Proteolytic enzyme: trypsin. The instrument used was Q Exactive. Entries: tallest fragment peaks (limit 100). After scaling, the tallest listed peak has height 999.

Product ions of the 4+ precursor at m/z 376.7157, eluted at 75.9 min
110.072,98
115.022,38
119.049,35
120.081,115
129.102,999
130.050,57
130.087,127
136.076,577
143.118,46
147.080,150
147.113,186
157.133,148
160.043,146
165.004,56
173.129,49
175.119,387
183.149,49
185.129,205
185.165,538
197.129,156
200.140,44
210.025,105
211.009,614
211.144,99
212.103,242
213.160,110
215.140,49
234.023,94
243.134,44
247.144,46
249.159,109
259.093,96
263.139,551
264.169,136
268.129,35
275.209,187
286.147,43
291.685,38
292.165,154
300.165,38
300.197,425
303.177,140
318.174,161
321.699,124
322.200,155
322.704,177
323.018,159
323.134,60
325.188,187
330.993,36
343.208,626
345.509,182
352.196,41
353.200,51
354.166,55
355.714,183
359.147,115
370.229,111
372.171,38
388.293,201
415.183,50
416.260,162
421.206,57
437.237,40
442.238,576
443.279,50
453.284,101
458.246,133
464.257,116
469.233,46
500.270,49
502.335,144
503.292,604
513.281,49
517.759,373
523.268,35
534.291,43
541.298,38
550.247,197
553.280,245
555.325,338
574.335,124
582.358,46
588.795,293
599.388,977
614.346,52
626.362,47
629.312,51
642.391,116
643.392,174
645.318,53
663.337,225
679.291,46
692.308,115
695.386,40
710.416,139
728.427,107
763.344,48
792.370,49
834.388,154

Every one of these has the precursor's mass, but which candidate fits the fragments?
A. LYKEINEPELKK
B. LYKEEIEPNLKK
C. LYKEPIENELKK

Option B, LYKEEIEPNLKK. Matched b and y ion counts: 6 for A, 11 for B and 7 for C.

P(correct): 99%
Peak annotations: 147.113 y1 +K, 275.209 y2 +K, 388.293 y3 +L, 502.335 y4 +N, 599.388 y5 +P, 300.197 y5 2+, 728.427 y6 +E, 614.346 y10 2+, 464.257 y11 3+ +Y, 534.291 b4, 663.337 b5 +E, 129.102 y1-H2O, 130.087 y1-NH3, 582.358 y5-NH3, 291.685 y5-NH3 2+, 710.416 y6-H2O, 355.714 y6-H2O 2+, 541.298 y9-H2O 2+, 645.318 b5-H2O, 249.159 a2, 325.188 internal PNL, 421.206 internal YKE, 453.284 internal PNLK, 469.233 internal EIEP, 500.270 internal KEEI, 550.247 internal YKEE, 136.076 imm Y